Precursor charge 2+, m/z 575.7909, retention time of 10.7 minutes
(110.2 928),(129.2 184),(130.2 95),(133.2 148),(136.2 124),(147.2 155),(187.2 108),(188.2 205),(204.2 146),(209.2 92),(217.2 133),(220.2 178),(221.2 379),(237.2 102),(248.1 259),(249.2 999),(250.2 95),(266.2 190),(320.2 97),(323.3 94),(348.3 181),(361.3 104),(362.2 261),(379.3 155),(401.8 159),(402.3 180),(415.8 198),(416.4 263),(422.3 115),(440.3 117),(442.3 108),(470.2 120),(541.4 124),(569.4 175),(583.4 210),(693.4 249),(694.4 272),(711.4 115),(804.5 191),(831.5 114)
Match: QHIFGQHVAN
Estimated probability: 99%
Chemical formula: C51H75N17O14
Calculated monoisotopic mass: 1149.5679 Da
Mass error: -0.6 ppm
Share of listed intensity explained: 55%
Protein: Large ribosomal subunit protein uL18 (552241, A0A7M7TFV0)
Location: 198-207
Organism: Apis mellifera
Observed mass: 1149.567 Da
Cleavage: one end was not made by the enzyme
What each peak is: 110.2 is imm. H, 133.2 is y1, 187.2 is y2-NH3, 204.2 is y2, 248.1 is b2-H2O, 249.2 is b2-NH3, 266.2 is b2, 361.3 is b3-H2O, 362.2 is b3-NH3, 379.3 is b3, 422.3 is y4-H2O, 440.3 is y4, 583.4 is b5, 693.4 is b6-H2O, 694.4 is b6-NH3, 711.4 is b6, 831.5 is b7-NH3

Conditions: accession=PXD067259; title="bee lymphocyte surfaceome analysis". The analysed material came from Apis mellifera. Enzymatic digestion was performed using trypsin. Acquisition details: instrument Orbitrap Exploris 240, fragmentation HCD. The fragment scans are low resolution (about ±0.5 m/z).